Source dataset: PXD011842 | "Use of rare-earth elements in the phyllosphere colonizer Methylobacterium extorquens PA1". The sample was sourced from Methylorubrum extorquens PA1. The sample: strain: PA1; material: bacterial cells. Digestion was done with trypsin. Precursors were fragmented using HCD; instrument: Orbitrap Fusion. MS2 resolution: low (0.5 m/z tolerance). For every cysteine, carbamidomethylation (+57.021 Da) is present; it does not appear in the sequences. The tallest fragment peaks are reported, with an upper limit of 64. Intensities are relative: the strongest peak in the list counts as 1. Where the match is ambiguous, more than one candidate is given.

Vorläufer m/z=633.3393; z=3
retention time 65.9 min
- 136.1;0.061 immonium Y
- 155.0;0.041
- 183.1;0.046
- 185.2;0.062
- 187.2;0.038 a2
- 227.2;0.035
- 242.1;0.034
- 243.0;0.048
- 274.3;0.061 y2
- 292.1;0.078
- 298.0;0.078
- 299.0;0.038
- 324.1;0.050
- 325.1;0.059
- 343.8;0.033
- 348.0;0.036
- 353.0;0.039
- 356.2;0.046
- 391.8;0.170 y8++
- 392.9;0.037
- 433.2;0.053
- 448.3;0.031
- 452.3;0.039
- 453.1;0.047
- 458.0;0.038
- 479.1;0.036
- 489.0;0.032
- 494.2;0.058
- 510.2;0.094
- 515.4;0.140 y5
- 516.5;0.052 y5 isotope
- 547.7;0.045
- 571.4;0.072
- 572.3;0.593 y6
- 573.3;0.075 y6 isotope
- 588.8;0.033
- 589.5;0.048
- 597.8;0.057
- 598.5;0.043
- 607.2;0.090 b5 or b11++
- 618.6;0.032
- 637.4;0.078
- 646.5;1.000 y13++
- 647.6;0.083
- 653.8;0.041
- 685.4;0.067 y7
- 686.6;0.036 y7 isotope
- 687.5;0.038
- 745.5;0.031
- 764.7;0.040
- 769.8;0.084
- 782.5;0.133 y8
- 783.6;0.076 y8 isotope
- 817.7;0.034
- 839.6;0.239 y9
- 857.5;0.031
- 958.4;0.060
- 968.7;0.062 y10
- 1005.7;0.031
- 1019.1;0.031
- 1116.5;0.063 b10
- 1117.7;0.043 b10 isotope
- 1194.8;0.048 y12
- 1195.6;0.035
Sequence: LTTYQPPEEGPLGGAIVR
Estimated confidence: very strong, 99%
Molecular formula: C85H136N22O27
Calculated monoisotopic mass: 1896.9945 Da
Share of listed intensity explained: 59%
Cleavages seen: 9 of 17
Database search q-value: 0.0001
Measured neutral mass: 1896.996 Da
Residues whose order the peaks leave open: L1-Q5, P7-E8, G14-I16, V17-R18